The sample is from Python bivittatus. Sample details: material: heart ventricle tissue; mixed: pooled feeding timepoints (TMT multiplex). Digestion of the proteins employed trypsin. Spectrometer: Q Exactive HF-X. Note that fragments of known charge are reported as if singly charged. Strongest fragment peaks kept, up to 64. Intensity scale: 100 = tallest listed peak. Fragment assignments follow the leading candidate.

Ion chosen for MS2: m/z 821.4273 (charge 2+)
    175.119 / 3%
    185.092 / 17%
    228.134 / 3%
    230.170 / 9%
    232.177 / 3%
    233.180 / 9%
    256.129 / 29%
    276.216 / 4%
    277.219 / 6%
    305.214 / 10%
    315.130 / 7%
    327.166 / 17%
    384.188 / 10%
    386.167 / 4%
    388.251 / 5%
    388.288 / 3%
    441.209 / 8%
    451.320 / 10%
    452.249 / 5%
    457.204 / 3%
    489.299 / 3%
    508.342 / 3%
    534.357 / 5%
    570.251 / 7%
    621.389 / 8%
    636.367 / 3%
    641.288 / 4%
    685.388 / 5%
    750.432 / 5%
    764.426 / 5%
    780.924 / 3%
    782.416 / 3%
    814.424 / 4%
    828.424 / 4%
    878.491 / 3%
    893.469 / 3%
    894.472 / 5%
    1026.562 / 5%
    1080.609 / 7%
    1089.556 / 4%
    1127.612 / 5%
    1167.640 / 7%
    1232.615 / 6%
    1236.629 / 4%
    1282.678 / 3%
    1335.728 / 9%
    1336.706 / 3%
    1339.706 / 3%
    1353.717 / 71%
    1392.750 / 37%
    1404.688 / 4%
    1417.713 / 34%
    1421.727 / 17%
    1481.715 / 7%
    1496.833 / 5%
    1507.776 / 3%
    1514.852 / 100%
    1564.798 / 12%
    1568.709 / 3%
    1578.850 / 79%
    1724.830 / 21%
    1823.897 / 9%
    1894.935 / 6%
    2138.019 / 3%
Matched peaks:
cleaved tag 305.214
y1+ 451.320
b1+ 452.249
b2-CH4SO+ 489.299
y2-CH4SO+ 534.357
y3-CH4SO+ 621.389
b3-CH4SO+ 636.367
y3+ 685.388
y4-CH4SO+ 750.432
b4-CH4SO+ 764.426
y4+ 814.424
b4+ 828.424
y5-CH4SO+ 878.491
b5-CH4SO+ 893.469
y6+ 1089.556
Possible sequences:
1) (tmtpro)-M(ox)TFQESM(ox)K(tmtpro) - 90%
Modified residues: a TMTpro tag on the N-terminus, oxidation on M1, oxidation on M7 and a TMTpro tag on K8; Theoretical neutral mass: 1640.8399 Da; Mass error: +0.1 ppm; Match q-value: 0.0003; Protein match: Nebulette isoform X1 (NEBL, A0A9F2NVJ8); Organism: Python bivittatus; Neutral mass: 1640.840 Da